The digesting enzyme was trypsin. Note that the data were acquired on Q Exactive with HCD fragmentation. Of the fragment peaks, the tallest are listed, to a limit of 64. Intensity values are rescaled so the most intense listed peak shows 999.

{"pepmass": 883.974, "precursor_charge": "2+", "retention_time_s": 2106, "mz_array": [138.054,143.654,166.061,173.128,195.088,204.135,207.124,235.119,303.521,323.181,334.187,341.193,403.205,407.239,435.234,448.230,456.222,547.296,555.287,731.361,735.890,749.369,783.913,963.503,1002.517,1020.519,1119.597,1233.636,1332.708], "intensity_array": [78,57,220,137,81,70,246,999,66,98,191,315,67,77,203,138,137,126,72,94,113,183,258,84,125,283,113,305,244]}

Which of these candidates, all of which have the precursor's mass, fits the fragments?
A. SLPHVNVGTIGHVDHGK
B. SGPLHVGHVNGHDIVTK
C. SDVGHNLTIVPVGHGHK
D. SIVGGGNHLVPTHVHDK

SLPHVNVGTIGHVDHGK, listed as A. Ion types: b and y; matched: 12 for A, 1 for B, 1 for C and 1 for D.

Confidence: 90%
Fragment ions:
* 235.119 = int PH
* 341.193 = y3+
* 1233.636 = y12+
* 1020.519 = y10+
* 783.913 = y15++
* 207.124 = int PH-CO
* 1332.708 = y13+
* 435.234 = b4+
* 334.187 = int PHV
* 749.369 = y7+
* 448.230 = int PHVN
* 456.222 = y4+
* 173.128 = a2+
* 547.296 = int PHVNV
* 1002.517 = y10-H2O+
* 1119.597 = y11+
* 323.181 = y3-H2O+
* 731.361 = y7-H2O+
* 963.503 = y9+
* 195.088 = int GH
* 407.239 = a4+
* 555.287 = y5+
* 204.135 = y2+